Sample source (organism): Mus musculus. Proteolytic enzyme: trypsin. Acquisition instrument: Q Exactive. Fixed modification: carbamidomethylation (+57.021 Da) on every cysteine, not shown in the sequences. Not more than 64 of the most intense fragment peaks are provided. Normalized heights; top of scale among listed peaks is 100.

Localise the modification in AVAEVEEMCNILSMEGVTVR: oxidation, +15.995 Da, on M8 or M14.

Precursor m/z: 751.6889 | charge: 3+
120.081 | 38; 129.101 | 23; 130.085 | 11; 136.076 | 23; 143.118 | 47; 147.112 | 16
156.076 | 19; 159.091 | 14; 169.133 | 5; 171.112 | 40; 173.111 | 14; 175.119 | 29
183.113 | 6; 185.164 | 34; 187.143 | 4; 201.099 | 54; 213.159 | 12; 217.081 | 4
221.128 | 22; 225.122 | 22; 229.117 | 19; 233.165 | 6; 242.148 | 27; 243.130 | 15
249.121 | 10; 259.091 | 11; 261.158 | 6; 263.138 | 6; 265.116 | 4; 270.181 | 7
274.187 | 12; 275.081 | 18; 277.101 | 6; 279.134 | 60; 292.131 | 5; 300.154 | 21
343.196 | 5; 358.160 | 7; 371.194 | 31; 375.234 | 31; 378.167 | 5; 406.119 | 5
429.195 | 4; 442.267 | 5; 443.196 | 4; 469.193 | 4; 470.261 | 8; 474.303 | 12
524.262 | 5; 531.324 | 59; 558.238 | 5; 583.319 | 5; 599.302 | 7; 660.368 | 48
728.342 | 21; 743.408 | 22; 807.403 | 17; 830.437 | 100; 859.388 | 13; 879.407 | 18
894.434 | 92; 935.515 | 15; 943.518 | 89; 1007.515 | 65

Assigned site M14: AVAEVEEMCNILSM[+15.9949]EGVTVR. The fragment evidence, y7 at 807.403, y8 at 894.434 and y9 at 1007.515, agrees with M14 but not with M8.

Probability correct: 0.99
Peak identities: 143.118 a2; 171.112 b2; 175.119 y1; 229.117 internal EV; 242.148 b3; 259.091 internal EE; 274.187 y2; 275.081 internal CN; 300.154 internal VAE; 343.196 a4; 358.160 internal EVE; 371.194 b4; 375.234 y3; 406.119 internal MCN; 429.195 internal AEVE; 442.267 a5; 470.261 b5; 474.303 y4; 531.324 y5; 599.302 b6; 660.368 y6; 728.342 b7; 743.408 y7-CH4SO; 807.403 y7; 830.437 y8-CH4SO; 859.388 b8; 894.434 y8; 943.518 y9-CH4SO; 1007.515 y9